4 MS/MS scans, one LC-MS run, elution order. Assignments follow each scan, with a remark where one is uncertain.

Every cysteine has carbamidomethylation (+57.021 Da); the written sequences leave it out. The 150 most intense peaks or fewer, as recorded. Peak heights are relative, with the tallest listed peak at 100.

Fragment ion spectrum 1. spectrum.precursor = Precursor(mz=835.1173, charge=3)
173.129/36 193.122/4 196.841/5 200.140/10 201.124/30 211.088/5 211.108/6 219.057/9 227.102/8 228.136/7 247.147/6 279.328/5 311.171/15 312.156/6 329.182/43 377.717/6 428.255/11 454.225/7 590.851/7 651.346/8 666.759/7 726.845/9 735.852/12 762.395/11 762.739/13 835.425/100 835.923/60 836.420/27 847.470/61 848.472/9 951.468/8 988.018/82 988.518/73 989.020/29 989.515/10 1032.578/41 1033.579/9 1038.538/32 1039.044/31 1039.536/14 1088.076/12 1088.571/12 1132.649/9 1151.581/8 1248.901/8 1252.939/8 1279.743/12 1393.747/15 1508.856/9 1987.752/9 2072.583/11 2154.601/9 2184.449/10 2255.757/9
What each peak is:
ion	m/z
y5	651.346
y7 +PV	847.470
y9 +GK	1032.578
y12 +DFV	1393.747
y17²⁺	988.018
y18²⁺ +T	1038.538
y19²⁺ +V	1088.076
b2 +TV	201.124
b3 +Q	329.182
b4 +V	428.255
b3-H2O	311.171
b3-NH3	312.156
a2	173.129
internal VQ-CO	200.140
internal PE	227.102
internal VQ	228.136
y7 isotope	848.472
y17²⁺ isotope	988.518
y17²⁺ 2nd isotope	989.020
y17²⁺ 3rd isotope	989.515
y9 isotope	1033.579
y18²⁺ isotope	1039.044
y18²⁺ 2nd isotope	1039.536
y19²⁺ isotope	1088.571
Putative peptide: TVQVTPENLQDFVGKPVFTVER
Certainty: 90%
Runners-up: none found
Cleavages seen: 8 of 21
Source protein: Lon protease homolog, mitochondrial (Lonp1, Q8CGK3)

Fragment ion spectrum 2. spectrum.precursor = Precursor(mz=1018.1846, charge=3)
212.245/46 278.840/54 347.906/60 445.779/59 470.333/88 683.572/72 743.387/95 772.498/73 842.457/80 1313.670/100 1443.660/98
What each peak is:
ion	m/z
y4	470.333
y11	1443.660
b7	743.387
b8 +V	842.457
Putative peptide: KDGDTLIVVNNPDLLMYCDQEFPILK with an M+2 precursor
Certainty: 55%
Runners-up: none found

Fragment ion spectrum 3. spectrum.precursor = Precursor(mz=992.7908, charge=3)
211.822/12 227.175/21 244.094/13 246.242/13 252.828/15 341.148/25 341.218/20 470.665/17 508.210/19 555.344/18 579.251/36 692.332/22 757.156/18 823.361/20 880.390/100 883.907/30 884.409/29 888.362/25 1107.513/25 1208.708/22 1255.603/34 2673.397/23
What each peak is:
ion	m/z
y4	508.210
y5 +A	579.251
y6 +L	692.332
y7 +M	823.361
y8 +G	880.390
y10 +NL	1107.513
b2 +LL	227.175
b3 +N	341.218
internal NE	244.094
internal PQD	341.148
Putative peptide: LLNYVNEEPQDAN[Deamidated]GYFNLGMLAMDDK with an M+1 precursor
Certainty: 70%
Runners-up: LLNYVN[Deamidated]EEPQDANGYFNLGMLAMDDK with an M+1 precursor (15%)
Source protein: Protein O-mannosyl-transferase TMTC3 (Tmtc3, Q8BRH0)

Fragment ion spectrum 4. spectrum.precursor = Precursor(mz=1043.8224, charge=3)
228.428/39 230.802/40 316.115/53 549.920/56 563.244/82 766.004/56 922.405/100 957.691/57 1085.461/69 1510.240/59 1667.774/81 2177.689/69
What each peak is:
ion	m/z
y5	563.244
y8 +MLD	922.405
y9 +Y	1085.461
y15	1667.774
Putative peptide: ICFSYVAVPSSYSPSVALDYMLDGDTDR with an M+1 precursor
Certainty: 60%
Runners-up: none found

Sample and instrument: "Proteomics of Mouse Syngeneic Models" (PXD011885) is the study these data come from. The sample was sourced from Mus musculus. Ten commonly used mouse syngeneic tumor models were characterised by proteomics, alongside genomics and transcriptomics, to compare them with human tumors for immuno-oncology model selection. Cells grown in vitro and tumors grown in immunocompetent strain-matched mice were split into membrane-enriched and soluble fractions. These runs are membrane fractions, one per model. Recorded for this sample: strain: RENCA; tumor type: renal cancer; extract: membrane-enriched fraction. The digesting enzyme was trypsin. Fragmentation was carried out by HCD, with Q Exactive as the instrument.